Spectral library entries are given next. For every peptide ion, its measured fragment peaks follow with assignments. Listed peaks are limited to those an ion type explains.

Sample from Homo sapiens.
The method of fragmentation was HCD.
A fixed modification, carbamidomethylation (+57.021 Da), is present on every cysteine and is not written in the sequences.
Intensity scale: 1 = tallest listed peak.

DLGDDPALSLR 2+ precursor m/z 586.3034
175.119 0.086 y(1)
201.124 1.000 a(2)
229.118 0.264 b(2)
286.139 0.047 b(3)
288.082 0.024 int. GDD
288.203 0.018 y(2)
328.708 0.082 y(6)^2+
375.236 0.136 y(3)
401.167 0.047 b(4)
488.320 0.076 y(4)
559.355 0.073 y(5)
656.409 0.949 y(6)
771.434 0.203 y(7)
886.465 0.097 y(8)
925.478 0.021 y(9)-H2O
943.485 0.676 y(9)
How sure: confident